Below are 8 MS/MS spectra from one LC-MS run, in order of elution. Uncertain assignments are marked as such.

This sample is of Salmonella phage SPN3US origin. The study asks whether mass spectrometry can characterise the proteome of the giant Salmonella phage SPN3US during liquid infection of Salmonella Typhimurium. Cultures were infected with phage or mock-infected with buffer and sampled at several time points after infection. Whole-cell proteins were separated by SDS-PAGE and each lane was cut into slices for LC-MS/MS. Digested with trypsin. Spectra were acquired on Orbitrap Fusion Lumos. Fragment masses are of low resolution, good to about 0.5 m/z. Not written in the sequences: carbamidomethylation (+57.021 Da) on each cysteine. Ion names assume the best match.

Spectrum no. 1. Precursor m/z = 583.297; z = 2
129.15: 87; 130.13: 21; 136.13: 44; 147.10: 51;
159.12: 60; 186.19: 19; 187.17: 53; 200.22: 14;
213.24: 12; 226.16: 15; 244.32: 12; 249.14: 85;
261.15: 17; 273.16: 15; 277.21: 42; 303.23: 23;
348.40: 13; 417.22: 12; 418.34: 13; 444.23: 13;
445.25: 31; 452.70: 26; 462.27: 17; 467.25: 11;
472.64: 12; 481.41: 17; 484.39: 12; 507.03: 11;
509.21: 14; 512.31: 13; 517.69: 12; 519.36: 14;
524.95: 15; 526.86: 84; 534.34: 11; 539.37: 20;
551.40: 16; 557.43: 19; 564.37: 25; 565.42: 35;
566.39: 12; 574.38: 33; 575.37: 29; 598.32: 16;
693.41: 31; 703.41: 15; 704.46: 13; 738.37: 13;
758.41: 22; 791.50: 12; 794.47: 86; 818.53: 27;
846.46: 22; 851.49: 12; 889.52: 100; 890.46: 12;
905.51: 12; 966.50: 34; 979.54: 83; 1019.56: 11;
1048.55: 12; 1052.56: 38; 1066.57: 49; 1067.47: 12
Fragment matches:
y1+: 147.10
y3+: 303.23
y4+: 418.34
y5+: 565.42
y6+: 693.41
y7+: 794.47
y9+: 979.54
y10+: 1066.57
b2+: 187.17
b3+: 244.32
b10+: 1019.56
y1-H2O+: 129.15
y8-NH3+: 905.51
y10-H2O+: 1048.55
b3-H2O+: 226.16
b8-NH3+: 846.46
a2+: 159.12
prec-H2O++: 574.38
y5+ M+1: 566.39
y10+ M+1: 1067.47
Putative peptide: VSGQTQFN(deam)GVK
Reliability: probable, 90%
Also possible: VSGQTQ(deam)FNGVK (outside chance, 5%)
Localization is not certain.

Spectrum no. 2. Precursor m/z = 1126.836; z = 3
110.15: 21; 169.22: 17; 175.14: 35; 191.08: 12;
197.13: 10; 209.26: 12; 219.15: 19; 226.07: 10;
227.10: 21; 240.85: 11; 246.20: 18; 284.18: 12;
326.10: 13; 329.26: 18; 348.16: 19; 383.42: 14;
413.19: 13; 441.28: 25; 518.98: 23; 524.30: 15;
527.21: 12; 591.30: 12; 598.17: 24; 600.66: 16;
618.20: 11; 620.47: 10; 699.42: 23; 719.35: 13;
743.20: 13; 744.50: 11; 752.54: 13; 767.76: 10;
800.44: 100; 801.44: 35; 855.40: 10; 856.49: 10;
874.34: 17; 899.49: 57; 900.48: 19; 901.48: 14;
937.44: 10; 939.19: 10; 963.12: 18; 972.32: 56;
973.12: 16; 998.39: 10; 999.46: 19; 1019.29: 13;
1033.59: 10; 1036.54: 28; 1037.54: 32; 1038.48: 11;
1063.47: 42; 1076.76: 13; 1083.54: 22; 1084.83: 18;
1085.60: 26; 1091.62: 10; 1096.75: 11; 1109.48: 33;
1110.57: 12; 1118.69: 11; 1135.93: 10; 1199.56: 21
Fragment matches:
y1+: 175.14
y2+: 246.20
y6+: 699.42
y7+: 800.44
y8+: 899.49
y9+: 1036.54
y9++: 518.98
y10+: 1199.56
y17++: 972.32
b2+: 219.15
b3+: 348.16
b5+: 591.30
b6+: 719.35
b7+: 937.44
b9+: 1109.48
b16++: 939.19
a2+: 191.08
imm(H): 110.15
y7+ M+1: 801.44
y8+ M+1: 900.48
b9+ M+1: 1110.57
Putative peptide: M(ox)AEENKW(diox)TATPEPVEDTSDYHVTTSQHAR
Reliability: probable, 90%
Also possible: none found

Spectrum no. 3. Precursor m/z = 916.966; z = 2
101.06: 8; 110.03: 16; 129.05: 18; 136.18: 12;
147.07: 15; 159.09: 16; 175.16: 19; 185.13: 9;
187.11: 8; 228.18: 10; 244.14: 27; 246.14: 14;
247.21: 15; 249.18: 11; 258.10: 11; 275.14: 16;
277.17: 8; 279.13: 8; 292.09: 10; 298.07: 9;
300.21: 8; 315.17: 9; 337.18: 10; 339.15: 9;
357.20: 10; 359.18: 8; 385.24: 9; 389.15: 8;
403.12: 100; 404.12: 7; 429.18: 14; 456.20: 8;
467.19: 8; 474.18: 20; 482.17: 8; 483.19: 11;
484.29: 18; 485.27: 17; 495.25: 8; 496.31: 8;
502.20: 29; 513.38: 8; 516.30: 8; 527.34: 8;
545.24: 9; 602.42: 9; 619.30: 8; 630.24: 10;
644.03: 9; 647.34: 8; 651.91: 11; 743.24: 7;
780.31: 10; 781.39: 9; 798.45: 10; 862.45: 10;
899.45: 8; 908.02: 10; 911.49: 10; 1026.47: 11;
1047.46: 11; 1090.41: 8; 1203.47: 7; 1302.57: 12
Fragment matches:
y1+: 147.07
y2+: 244.14
y4+: 429.18
y5+: 516.30
y8+: 862.45
y10+: 1090.41
y11+: 1203.47
y11++: 602.42
b2+: 275.14
b3+: 403.12
b4+: 502.20
b5+: 630.24
b6+: 743.24
y1-H2O+: 129.05
a2+: 247.21
a4+: 474.18
prec-H2O++: 908.02
imm(Y): 136.18
b3+ M+1: 404.12
Putative peptide: (pyro)-EYQVQLDIAM(ox)QSGKPK
Reliability: favoured, 75%
Also possible: none of these (outside chance, 25%)

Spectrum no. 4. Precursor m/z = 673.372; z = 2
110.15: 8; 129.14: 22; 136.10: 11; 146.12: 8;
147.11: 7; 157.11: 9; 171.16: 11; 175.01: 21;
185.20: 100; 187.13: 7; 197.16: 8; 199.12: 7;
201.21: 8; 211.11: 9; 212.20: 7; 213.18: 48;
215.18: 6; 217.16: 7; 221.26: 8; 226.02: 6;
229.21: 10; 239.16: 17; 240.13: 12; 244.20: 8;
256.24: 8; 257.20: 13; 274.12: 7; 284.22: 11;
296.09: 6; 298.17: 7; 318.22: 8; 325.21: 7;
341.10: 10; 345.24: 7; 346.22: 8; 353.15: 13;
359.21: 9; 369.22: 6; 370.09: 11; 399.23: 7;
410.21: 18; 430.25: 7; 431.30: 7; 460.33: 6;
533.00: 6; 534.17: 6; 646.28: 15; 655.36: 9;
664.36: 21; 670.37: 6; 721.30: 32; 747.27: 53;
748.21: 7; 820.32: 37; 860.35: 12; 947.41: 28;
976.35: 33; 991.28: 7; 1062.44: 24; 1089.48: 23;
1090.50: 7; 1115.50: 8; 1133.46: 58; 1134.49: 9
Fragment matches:
y1+: 175.01
y2+: 318.22
y3+: 431.30
y5+: 646.28
y6+: 747.27
y7+: 860.35
y8+: 947.41
y9+: 1062.44
y10+: 1133.46
b2+: 213.18
b3+: 284.22
b4+: 399.23
y1-H2O+: 157.11
y10-H2O+: 1115.50
a2+: 185.20
a3+: 256.24
prec-H2O++: 664.36
y6+ M+1: 748.21
y10+ M+1: 1134.49
Putative peptide: LVADSITSQLE(me)R
Reliability: probable, 90%
Also possible: none found

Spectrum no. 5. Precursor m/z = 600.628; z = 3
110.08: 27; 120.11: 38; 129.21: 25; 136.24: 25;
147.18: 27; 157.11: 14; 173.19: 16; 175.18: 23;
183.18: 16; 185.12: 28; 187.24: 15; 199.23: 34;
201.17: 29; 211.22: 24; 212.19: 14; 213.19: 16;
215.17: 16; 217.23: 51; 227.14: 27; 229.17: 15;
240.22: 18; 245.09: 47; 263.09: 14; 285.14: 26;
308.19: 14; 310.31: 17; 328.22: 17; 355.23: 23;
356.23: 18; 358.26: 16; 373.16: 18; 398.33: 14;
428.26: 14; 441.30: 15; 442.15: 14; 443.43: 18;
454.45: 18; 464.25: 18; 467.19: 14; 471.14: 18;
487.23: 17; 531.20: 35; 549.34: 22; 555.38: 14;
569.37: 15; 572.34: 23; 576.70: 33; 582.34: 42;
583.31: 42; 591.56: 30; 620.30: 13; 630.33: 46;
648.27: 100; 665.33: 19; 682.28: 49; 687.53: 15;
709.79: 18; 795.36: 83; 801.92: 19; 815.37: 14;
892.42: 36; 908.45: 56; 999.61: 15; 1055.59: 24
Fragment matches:
y1+: 147.18
y4+: 464.25
y5+: 682.28
y6+: 795.36
y6++: 398.33
y7+: 908.45
y8+: 1055.59
y9++: 576.70
b2+: 285.14
b4+: 549.34
b5+: 648.27
b6++: 373.16
b7+: 892.42
y5-NH3+: 665.33
b4-H2O+: 531.20
b5-H2O+: 630.33
a5+: 620.30
imm(H): 110.08
imm(F): 120.11
Putative peptide: HM(ox)YTVPFLLW(diox)TSEK
Reliability: probable, 90%
Also possible: none found

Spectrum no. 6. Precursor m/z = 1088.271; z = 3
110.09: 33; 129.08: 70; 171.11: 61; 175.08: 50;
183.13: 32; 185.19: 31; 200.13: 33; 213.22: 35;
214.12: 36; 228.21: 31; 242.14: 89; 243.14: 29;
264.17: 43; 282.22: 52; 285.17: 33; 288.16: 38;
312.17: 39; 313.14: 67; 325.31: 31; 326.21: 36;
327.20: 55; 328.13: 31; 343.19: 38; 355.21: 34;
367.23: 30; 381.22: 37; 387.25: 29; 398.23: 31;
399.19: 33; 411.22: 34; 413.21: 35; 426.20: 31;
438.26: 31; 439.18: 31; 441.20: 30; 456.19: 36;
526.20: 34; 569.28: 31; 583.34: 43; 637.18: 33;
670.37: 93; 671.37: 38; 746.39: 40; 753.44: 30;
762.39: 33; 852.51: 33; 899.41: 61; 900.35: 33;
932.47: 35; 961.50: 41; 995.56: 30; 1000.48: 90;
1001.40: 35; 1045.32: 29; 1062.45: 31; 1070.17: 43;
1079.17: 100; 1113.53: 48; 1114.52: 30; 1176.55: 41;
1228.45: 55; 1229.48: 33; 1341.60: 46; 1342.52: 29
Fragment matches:
y8+: 746.39
y11+: 961.50
y12+: 1062.45
y13+: 1176.55
y21++: 1070.17
b2+: 171.11
b3+: 242.14
b4+: 313.14
b5+: 426.20
b10++: 441.20
y1-H2O+: 129.08
a3+: 214.12
imm(H): 110.09
Putative peptide: VAAALGATLLLEHCKPDVIINTGSAGGLASTLK selected as M+1
Reliability: probable, 90%
Also possible: none found

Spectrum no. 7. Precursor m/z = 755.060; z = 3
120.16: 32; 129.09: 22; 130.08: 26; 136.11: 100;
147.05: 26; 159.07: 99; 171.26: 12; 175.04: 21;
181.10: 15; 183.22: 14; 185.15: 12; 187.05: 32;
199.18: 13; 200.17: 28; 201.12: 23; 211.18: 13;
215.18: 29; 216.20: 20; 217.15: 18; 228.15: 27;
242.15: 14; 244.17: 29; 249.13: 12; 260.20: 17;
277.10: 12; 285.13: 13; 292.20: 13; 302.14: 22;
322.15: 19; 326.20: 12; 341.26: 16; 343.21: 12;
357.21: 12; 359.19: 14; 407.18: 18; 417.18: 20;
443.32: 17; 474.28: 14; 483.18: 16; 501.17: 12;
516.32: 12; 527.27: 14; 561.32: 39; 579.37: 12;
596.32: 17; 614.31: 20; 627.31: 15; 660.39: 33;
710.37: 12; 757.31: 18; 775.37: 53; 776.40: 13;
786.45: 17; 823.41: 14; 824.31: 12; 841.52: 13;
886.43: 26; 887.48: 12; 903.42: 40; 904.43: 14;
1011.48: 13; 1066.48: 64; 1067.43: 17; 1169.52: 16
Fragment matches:
y1+: 147.05
y2+: 260.20
y3+: 359.19
y4+: 474.28
y5+: 561.32
y6+: 660.39
y7+: 775.37
y8+: 903.42
y9+: 1066.48
y10++: 627.31
b2+: 215.18
b5+: 501.17
b6+: 614.31
b8+: 841.52
b10+: 1011.48
y1-H2O+: 129.09
y1-NH3+: 130.08
y2-H2O+: 242.15
y3-H2O+: 341.26
b5-H2O+: 483.18
b6-H2O+: 596.32
b7-NH3+: 710.37
b8-H2O+: 823.41
a2+: 187.05
a3+: 244.17
y8-NH3+ or b16-H2O++: 886.43
imm(Y): 136.11
imm(W): 159.07
y7+ M+1: 776.40
y8+ M+1: 904.43
y9+ M+1: 1067.43
Putative peptide: LTGNN(deam)LLNLGWYQDVSDVLK
Reliability: uncertain, 60%
Also possible: LTGN(deam)NLLNLGWYQDVSDVLK (outside chance, 35%)
Localization is not certain.

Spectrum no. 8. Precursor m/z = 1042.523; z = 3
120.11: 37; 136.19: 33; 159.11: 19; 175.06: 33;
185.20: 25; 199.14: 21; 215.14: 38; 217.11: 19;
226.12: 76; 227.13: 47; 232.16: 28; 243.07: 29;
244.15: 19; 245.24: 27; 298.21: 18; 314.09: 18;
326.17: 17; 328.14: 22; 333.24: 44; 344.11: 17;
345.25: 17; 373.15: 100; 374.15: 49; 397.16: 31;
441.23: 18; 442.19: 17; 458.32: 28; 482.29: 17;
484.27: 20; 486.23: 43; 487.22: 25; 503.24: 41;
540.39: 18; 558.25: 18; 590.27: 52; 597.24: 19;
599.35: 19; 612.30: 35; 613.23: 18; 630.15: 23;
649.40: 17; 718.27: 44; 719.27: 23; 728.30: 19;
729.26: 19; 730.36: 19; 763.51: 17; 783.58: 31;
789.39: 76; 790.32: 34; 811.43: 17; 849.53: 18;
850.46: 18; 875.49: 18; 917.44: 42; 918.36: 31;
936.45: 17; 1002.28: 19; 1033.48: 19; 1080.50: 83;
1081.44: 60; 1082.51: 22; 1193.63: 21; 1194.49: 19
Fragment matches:
y1+: 175.06
y2+: 232.16
y3+: 333.24
y5+: 503.24
y6+: 590.27
y7+: 718.27
y8+: 789.39
y9+: 917.44
y10+: 1080.50
y11+: 1193.63
y11++: 597.24
b2+: 243.07
b6+: 630.15
b9+: 1002.28
b10++: 558.25
y5-NH3+: 486.23
a2+: 215.14
imm(F): 120.11
imm(Y): 136.19
y7+ M+1: 719.27
y8+ M+1: 790.32
y9+ M+1: 918.36
y10+ M+1: 1081.44
y11+ M+1: 1194.49
Putative peptide: ELGSNEPFQLLETTPQ(deam)FIYQAQSGLTGR
Reliability: uncertain, 40%
Also possible: ELGSNEPFQLLETTPQFIYQAQSGLTGR selected as M+1 (outside chance, 25%); ELGSNEPFQ(deam)LLETTPQFIYQAQSGLTGR (outside chance, 10%); none of these (outside chance, 25%)